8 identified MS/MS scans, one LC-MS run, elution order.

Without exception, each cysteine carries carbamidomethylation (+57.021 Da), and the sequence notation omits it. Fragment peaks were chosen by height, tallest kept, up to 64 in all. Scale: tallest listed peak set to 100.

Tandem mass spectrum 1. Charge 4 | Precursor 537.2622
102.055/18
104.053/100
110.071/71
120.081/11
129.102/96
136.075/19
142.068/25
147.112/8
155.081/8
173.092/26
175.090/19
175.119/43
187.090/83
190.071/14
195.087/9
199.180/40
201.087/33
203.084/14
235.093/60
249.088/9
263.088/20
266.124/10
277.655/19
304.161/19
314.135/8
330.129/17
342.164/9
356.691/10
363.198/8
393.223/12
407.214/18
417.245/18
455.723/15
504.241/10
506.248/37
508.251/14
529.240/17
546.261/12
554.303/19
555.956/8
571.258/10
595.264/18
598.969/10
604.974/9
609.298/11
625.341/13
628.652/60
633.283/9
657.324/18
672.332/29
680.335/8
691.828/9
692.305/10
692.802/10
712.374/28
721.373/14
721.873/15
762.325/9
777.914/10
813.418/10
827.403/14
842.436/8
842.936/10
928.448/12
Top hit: MMAEELKKEQDTSAHLER [99%]
Mods: none
Intensity explained: 57%
Precursor neutral mass: 2145.020 Da
Order taken from the database: K8-Q10
Fragment assignments: 104.053 is imm(M), 110.071 is imm(H), 235.093 is a2, 628.652 is y16^3, 175.119 is y1, 201.087 is internal AE, 672.332 is y17^3, 712.374 is y6, 173.092 is internal AE-CO, 263.088 is b2, 277.655 is y4^2, 304.161 is y2, 554.303 is y4, 175.090 is internal MA-CO, 417.245 is y3, 102.055 is imm(E), 407.214 is y7^2, 657.324 is y11^2, 330.129 is internal AEE, 455.723 is y8-H2O^2, 721.873 is y12^2 13C, 721.373 is y12^2, 203.084 is internal MA, 625.341 is y5, 928.448 is y8, 777.914 is y13^2, 356.691 is y6^2, 813.418 is y7, 842.936 is y14^2 13C, 604.974 is y15^3, 842.436 is y14^2

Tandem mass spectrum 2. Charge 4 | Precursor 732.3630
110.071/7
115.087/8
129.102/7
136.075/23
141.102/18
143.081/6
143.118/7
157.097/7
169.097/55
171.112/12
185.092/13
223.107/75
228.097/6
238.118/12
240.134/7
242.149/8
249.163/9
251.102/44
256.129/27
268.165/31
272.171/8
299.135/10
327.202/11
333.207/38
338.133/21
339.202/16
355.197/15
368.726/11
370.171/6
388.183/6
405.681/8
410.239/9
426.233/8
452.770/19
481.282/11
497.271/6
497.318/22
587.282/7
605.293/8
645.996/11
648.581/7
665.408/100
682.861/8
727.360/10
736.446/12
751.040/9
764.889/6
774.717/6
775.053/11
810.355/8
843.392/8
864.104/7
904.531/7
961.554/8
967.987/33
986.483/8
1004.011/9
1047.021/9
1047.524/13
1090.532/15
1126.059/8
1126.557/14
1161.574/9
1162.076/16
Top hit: SYSPAVAASSAPATHTSYSEGPAAPAPKPR [90%]
Mods: none
Intensity explained: 87%
Protein: LIM domain-binding protein 3 (LDB3, O75112)
Precursor neutral mass: 2925.423 Da
Order taken from the database: S1-Y2, P4-V6, S10-A11, P12-H15, T16-E20, P22-A23, P25-A26, P27-K28, P29-R30
Fragment assignments: 665.408 is y6, 223.107 is a2, 169.097 is internal PA, 251.102 is b2, 333.207 is y6^2, 967.987 is y19^2, 268.165 is internal PAV, 256.129 is internal SPA, 136.075 is imm(Y), 497.318 is y4, 338.133 is b3, 452.770 is y9^2, 141.102 is internal PA-CO, 1162.076 is y24^2 13C, 339.202 is internal PAVA, 355.197 is internal SPAV, 1090.532 is y22^2, 1126.557 is y23^2 13C, 1047.524 is y21^2 13C, 185.092 is internal SP, 238.118 is internal SPA-H2O, 736.446 is y7, 171.112 is internal AV, 368.726 is y7^2, 775.053 is y24^3 13C, 481.282 is y10^2, 727.360 is y22^3, 1161.574 is y24^2, 751.040 is y23^3, 249.163 is y4^2, 410.239 is internal PAVAA, 1047.021 is y21^2, 1126.059 is y23^2, 115.087 is internal AA-CO, 605.293 is b6, 961.554 is y10, 272.171 is y2, 242.149 is internal AVA, 157.097 is internal SP-CO, 587.282 is b6-H2O, 143.118 is internal AV-CO, 904.531 is y9, 240.134 is internal APA, 110.071 is imm(H), 497.271 is internal PAVAAS, 774.717 is y24^3, 764.889 is y15^2, 143.081 is internal AA

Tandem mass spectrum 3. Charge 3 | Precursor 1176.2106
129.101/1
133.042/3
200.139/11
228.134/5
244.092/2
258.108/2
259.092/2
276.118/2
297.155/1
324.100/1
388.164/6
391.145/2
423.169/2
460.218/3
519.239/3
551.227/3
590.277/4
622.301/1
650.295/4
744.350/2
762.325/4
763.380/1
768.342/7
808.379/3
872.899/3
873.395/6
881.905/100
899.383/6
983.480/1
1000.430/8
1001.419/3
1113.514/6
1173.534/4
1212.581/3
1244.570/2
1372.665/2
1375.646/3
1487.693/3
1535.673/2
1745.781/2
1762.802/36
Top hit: M(ox)WAAFPPDVGGNVDYKNICYVITHGDAKDQE [90%]
Mods: oxidation on M1
Intensity explained: 88%
Protein: Myosin regulatory light chain 11 (MYL11, Q96A32)
Precursor neutral mass: 3525.610 Da
Order taken from the database: M1-K16, N17-I18, G25-D26, Q30-E31
Fragment assignments: 881.905 is y15^2, 1762.802 is y15, 200.139 is internal AK, 1000.430 is y9, 768.342 is y13^2, 388.164 is internal NIC, 873.395 is y15-NH3^2, 1113.514 is y10, 899.383 is y8, 228.134 is internal NI, 590.277 is y5, 762.325 is y7, 551.227 is internal NICY, 872.899 is y15-H2O^2, 133.042 is imm(C(cam)), 1212.581 is y11, 1375.646 is y12, 519.239 is y4, 276.118 is y2, 244.092 is internal DQ, 391.145 is y3, 258.108 is y2-H2O, 1535.673 is y13, 423.169 is internal CYV, 259.092 is y2-NH3, 1745.781 is y15-NH3, 324.100 is internal CY

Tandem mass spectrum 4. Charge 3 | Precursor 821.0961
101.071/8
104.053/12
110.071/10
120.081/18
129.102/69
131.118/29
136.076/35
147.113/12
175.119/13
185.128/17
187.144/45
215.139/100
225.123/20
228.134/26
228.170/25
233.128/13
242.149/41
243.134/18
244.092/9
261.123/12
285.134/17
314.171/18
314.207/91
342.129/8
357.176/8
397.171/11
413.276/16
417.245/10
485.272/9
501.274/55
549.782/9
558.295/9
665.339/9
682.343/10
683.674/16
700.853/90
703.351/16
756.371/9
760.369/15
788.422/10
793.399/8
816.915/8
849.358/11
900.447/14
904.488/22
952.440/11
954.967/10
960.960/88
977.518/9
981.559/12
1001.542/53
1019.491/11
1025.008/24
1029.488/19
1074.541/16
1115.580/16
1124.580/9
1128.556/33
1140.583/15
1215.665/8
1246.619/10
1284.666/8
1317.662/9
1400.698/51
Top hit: TLVVKPEDVYAMNPPKFDRIE [99%]
Mods: none
Intensity explained: 51%
Protein: Myosin-3 (MYH3, P11055)
Precursor neutral mass: 2460.266 Da
Order taken from the database: T1-L2, P6-V9, P15-D18, R19-E21
Fragment assignments: 215.139 is b2, 314.207 is b3, 960.960 is y16^2, 501.274 is y8^2, 1001.542 is y8, 187.144 is a2, 136.076 is imm(Y), 228.170 is internal VK, 1025.008 is y17^2, 904.488 is y7, 243.134 is y2-H2O, 120.081 is imm(F), 1074.541 is y18^2, 1115.580 is y9, 413.276 is b4, 104.053 is imm(M), 981.559 is b9, 952.440 is y16-NH3^2, 1246.619 is y10, 417.245 is y3, 549.782 is y9-NH3^2, 665.339 is b12-NH3^2, 1317.662 is y11, 558.295 is y9^2, 1215.665 is b11, 342.129 is internal PED

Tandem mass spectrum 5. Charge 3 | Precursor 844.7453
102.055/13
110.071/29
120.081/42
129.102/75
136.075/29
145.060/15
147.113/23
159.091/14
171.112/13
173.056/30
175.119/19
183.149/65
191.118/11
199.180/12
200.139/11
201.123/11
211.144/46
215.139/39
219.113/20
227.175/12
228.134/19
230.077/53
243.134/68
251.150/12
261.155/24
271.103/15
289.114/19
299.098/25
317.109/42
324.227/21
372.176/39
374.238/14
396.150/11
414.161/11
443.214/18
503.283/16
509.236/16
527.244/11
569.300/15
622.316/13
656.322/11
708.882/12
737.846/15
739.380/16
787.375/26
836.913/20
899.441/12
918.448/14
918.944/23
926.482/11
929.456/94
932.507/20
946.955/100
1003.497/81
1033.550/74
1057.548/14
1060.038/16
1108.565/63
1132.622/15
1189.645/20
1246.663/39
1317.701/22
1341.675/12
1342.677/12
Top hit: DGGSPILGYVVECQKPGTAQWNR [99%]
Mods: only the fixed ones
Intensity explained: 55%
Protein: Titin (TTN, Q8WZ42)
Precursor neutral mass: 2531.214 Da
Order taken from the database: D1-G2, E12-Q14, P16-N22
Fragment assignments: 946.955 is y16^2, 929.456 is y8, 1003.497 is y17^2, 183.149 is internal PI-CO, 1108.565 is y19^2, 230.077 is b3, 211.144 is internal PI, 317.109 is b4, 173.056 is b2, 136.075 is imm(Y), 787.375 is y13^2, 299.098 is b4-H2O, 918.944 is y15^2 13C, 324.227 is internal PIL, 836.913 is y14^2, 289.114 is a4, 175.119 is y1, 1060.038 is y18^2, 509.236 is b6-H2O, 145.060 is a2, 737.846 is y12^2, 918.448 is y15^2, 1057.548 is y9, 159.091 is imm(W), 171.112 is internal LG, 102.055 is imm(E), 622.316 is b7-H2O, 199.180 is internal IL-CO, 227.175 is internal IL, 527.244 is b6, 396.150 is b5-H2O, 414.161 is b5

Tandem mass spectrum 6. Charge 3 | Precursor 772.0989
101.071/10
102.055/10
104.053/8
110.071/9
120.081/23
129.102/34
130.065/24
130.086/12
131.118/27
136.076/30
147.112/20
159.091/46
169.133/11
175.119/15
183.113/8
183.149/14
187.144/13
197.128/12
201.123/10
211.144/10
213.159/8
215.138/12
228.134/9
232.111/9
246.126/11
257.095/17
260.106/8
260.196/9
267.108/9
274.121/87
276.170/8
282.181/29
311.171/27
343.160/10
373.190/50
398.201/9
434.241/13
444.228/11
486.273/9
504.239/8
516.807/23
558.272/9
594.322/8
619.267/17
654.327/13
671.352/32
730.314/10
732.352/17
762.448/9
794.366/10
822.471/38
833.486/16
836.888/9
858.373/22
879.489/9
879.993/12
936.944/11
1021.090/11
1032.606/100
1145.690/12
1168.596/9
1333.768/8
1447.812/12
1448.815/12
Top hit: ICVIANPVNSTIPITAEVFKK [99%]
Mods: only the fixed ones
Intensity explained: 61%
Protein: Malate dehydrogenase, mitochondrial (MDH2, P40926)
Precursor neutral mass: 2313.275 Da
Order taken from the database: I1-C2, P7-V8, S10-T11, P13-I14, T15-K20
Fragment assignments: 1032.606 is y9, 274.121 is b2, 373.190 is b3, 822.471 is y7, 129.102 is y1-H2O, 671.352 is b6, 311.171 is internal NPV, 516.807 is y9^2, 120.081 is imm(F), 147.112 is y1, 183.149 is internal IP-CO, 187.144 is internal TI-CO, 654.327 is b6-NH3, 879.993 is y16^2 13C, 215.138 is internal TI, 197.128 is internal PV, 1145.690 is y10, 1448.815 is y13 13C, 1447.812 is y13, 130.086 is y1-NH3, 169.133 is internal PV-CO, 246.126 is a2, 1021.090 is y19^2, 444.228 is internal CVIA, 211.144 is internal IP, 102.055 is imm(E), 879.489 is y16^2, 486.273 is b4, 398.201 is internal PVNS, 232.111 is internal CV-CO, 260.106 is internal CV, 276.170 is internal FK, 213.159 is internal VI, 1333.768 is y12

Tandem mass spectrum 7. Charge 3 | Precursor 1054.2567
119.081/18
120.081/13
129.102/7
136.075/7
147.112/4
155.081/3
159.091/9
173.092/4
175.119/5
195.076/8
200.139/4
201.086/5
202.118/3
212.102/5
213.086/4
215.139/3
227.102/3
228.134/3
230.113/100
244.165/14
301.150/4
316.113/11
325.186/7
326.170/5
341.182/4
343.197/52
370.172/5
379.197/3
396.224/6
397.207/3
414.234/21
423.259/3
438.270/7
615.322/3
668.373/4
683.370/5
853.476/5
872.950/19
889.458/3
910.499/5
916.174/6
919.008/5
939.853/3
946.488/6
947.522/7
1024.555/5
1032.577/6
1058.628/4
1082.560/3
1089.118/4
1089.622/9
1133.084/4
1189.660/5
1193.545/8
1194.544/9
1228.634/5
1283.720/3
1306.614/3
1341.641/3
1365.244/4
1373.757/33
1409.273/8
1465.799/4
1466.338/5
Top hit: TQIAPGSQTVLGIGPGPADLIDKVTGHLKLY isolated at M+1 [90%]
Mods: none
Intensity explained: 57%
Protein: Peptidyl-tRNA hydrolase 2, mitochondrial (PTRH2, Q9Y3E5)
Precursor neutral mass: 3159.748 Da (M+1 peak)
Order taken from the database: T1-Q2, P5-V10, G12-I13, P15-D22, K23-L28, K29-Y31
Fragment assignments: 230.113 is b2, 343.197 is b3, 1373.757 is y27^2, 414.234 is b4, 1089.622 is y21^2 13C, 1409.273 is y28^2, 947.522 is y18^2, 136.075 is imm(Y), 325.186 is b3-H2O, 396.224 is b4-H2O, 1032.577 is y20^2, 212.102 is b2-H2O, 370.172 is internal PGSQ, 919.008 is y17^2, 910.499 is y17-NH3^2, 326.170 is b3-NH3, 1365.244 is y27-NH3^2, 213.086 is b2-NH3, 1089.118 is y21^2, 1058.628 is y9, 397.207 is b4-NH3, 228.134 is internal GIG, 939.853 is y28^3, 202.118 is a2, 423.259 is y3, 155.081 is internal PG

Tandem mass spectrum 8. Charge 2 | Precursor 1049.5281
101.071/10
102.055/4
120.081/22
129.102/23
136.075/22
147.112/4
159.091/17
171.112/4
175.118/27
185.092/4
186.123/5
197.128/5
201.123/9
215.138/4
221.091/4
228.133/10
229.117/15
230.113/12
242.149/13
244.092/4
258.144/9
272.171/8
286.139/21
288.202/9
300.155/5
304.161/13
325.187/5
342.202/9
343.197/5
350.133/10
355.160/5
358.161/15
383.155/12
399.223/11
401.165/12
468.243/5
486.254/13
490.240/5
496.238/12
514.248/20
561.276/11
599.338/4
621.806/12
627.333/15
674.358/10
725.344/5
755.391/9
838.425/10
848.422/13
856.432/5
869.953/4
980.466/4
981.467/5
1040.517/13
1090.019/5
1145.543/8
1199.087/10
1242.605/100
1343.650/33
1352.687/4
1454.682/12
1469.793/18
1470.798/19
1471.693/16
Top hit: LDN(deam)GLLQTPPMGWLAWER [99%]
Mods: deamidation on N3
Intensity explained: 63%
Protein: Alpha-N-acetylgalactosaminidase (NAGA, P17050)
Precursor neutral mass: 2097.042 Da
Order taken from the database: L1-D2, N3-G4, P10-W13
Fragment assignments: 1242.605 is y10, 1343.650 is y11, 175.118 is y1, 286.139 is internal N(deam)GL, 514.248 is b5, 159.091 is imm(W), 627.333 is b6, 229.117 is b2, 486.254 is a5, 304.161 is y2, 242.149 is internal LQ, 1040.517 is precursor-H2O^2, 401.165 is b4, 621.806 is y10^2, 1454.682 is y12-NH3, 230.113 is internal QT, 496.238 is b5-H2O, 383.155 is b4-H2O, 561.276 is y4, 399.223 is internal N(deam)GLL, 674.358 is y5, 838.425 is b8-H2O, 101.071 is imm(Q), 755.391 is b7, 201.123 is a2, 1145.543 is y9, 490.240 is y3, 343.197 is internal LQT, 325.187 is internal LQT-H2O, 856.432 is b8, 599.338 is a6, 171.112 is internal GL, 102.055 is imm(E)

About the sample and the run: The sample comes from Homo sapiens. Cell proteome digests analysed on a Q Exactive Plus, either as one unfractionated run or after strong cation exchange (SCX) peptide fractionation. Conditions of this sample: method: strong cation exchange fractionation; extract: strong cation exchange peptide fraction; fraction: SCX fraction X. Peptides were fragmented with HCD.